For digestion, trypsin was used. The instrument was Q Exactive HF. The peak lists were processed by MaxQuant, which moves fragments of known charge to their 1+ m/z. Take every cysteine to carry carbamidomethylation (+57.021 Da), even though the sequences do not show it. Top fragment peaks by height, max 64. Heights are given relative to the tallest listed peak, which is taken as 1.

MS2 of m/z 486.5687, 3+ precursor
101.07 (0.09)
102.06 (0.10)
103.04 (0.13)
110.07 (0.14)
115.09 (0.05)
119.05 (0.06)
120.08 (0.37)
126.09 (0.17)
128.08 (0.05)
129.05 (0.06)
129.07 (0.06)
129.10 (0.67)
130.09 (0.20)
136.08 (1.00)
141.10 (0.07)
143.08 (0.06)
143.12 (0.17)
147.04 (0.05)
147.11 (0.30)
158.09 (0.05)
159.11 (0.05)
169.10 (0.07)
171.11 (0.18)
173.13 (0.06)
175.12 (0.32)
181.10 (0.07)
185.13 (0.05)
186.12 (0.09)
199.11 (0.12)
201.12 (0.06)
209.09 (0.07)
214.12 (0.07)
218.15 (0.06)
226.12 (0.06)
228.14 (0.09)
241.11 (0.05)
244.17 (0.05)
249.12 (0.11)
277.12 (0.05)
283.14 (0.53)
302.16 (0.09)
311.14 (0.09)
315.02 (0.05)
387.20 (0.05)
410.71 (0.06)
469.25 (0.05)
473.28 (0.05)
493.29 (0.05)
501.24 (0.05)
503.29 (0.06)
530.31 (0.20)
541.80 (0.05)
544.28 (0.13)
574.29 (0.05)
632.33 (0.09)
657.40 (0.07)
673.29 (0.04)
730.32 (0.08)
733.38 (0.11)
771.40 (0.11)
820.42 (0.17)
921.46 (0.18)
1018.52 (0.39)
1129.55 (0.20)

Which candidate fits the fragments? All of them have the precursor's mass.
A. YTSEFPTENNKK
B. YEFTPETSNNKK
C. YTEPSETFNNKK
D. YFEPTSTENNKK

D, namely YFEPTSTENNKK. Matched b and y ions per candidate: 4 for A, 5 for B, 2 for C and 10 for D.

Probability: 99%
Assignments: {"imm E": 102.06, "imm F": 120.08, "y1-H2O": 129.10, "y1-NH3": 130.09, "imm Y": 136.08, "y1": 147.11, "internal-PT-CO": 171.11, "internal-PT-H2O": 181.10, "internal-PT": 199.11, "internal-FE-CO": 249.12, "internal-FE": 277.12, "a2": 283.14, "b2": 311.14, "y7++": 410.71, "y9-NH3++": 501.24, "y4": 503.29, "y10++": 574.29, "y5": 632.33, "y6": 733.38, "y7": 820.42, "y8": 921.46, "y9": 1018.52, "y10-H2O": 1129.55}